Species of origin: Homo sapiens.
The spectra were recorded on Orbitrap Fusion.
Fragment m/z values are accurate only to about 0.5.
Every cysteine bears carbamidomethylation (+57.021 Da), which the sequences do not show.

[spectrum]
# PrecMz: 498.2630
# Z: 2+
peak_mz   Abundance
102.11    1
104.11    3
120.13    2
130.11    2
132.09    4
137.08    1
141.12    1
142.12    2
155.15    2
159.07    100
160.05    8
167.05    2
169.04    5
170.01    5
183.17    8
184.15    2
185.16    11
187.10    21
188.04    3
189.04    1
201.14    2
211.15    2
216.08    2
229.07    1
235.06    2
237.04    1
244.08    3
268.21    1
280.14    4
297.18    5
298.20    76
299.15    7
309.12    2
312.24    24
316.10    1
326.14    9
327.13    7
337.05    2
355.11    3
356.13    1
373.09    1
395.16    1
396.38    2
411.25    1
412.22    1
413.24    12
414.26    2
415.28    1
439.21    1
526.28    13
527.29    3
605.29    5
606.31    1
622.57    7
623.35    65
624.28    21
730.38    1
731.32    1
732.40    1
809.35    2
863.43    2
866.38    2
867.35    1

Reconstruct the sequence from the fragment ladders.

Precursor at m/z 498.2630 and 2+, hence neutral mass 994.511 Da.

y series, C-terminal residue first, counted from water plus a proton (19.018):
y 185.16: +166.14 = an open gap
y 298.20: +113.04 = L/I
y 413.24: +115.04 = D
y 526.28: +113.04 = L/I
y 623.35: +97.07 = P
From the end of the y ladder to the whole peptide (MH+): 372.17 = tentatively W + W

That gives <372.17>PLDL<166.14>; these steps do not settle the rest. Any L could be I.

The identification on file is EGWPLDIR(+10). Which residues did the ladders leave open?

372.17 = EGW (calculated 372.143)
166.14 = R(+10) (calculated 166.109)
Total: 994.511 Da calculated, 994.511 Da from the precursor.

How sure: confident
Peak annotations: 185.16: y1 | 298.20: y2 | 413.24: y3 | 526.28: y4 | 623.35: y5 | 312.24: y5++ | 187.10: b2 | 280.14: y2-H2O | 605.29: y5-H2O | 169.04: b2-H2O | 170.01: b2-NH3 | 355.11: b3-H2O | 356.13: b3-H2O isotope | 414.26: y3 isotope | 527.29: y4 isotope | 624.28: y5 isotope